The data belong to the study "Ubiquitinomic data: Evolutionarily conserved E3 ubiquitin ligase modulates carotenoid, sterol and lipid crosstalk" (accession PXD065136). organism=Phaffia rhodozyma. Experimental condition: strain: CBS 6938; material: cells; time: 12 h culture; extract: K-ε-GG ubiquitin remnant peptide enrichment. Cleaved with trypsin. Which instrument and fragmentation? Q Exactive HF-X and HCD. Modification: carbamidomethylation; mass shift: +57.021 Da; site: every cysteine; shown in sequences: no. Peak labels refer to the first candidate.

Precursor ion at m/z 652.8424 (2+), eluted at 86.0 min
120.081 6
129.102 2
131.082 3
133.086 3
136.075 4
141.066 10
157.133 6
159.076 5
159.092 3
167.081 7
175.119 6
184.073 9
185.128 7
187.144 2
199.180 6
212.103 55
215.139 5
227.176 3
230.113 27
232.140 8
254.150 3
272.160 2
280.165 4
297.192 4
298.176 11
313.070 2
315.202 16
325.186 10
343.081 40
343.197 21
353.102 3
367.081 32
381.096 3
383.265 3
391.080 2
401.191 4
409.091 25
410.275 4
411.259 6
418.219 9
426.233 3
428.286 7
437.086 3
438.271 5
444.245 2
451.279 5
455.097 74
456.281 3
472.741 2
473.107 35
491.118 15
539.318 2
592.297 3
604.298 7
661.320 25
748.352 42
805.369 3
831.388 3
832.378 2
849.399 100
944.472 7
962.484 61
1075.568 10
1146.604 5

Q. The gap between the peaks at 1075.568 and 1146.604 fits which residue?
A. Between the peaks lies a gap of 71.036, matching alanine (A), for which the residue mass is 71.037.

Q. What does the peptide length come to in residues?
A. 12 residues.

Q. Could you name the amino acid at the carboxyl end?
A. Residue: arginine (R).

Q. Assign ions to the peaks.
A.
* 131.082 = a2
* 141.066 = b2-H2O
* 157.133 = int(AL-CO)
* 159.076 = b2
* 159.092 = W immonium
* 175.119 = y1
* 185.128 = int(AL)
* 187.144 = int(LT-CO)
* 199.180 = int(LL-CO)
* 212.103 = b3-H2O
* 215.139 = int(LT)
* 227.176 = int(LL)
* 230.113 = b3
* 232.140 = y2
* 315.202 = a4
* 325.186 = b4-H2O
* 343.197 = b4
* 401.191 = y3-NH3
* 418.219 = y3
* 428.286 = a5
* 438.271 = b5-H2O
* 456.281 = b5
* 472.741 = y8-H2O++
* 539.318 = b6-H2O
* 604.298 = y4
* 661.320 = y5
* 748.352 = y6
* 831.388 = y7-H2O
* 832.378 = y7-NH3
* 849.399 = y7
* 944.472 = y8-H2O
* 962.484 = y8
* 1075.568 = y9
* 1146.604 = y10

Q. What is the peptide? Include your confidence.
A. GTALLTSGWWGR (confident)

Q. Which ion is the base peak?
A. m/z 849.399: y7, the last 7 residues (TSGWWGR), charge 1+.

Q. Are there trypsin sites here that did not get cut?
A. Missed cleavages: none.

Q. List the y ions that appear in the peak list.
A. y1, y2, y3, y4, y5, y6, y7, y8, y9 and y10.

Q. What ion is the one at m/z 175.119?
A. Peak at m/z 175.119, assigned y1: the last residue (R), charge 1+.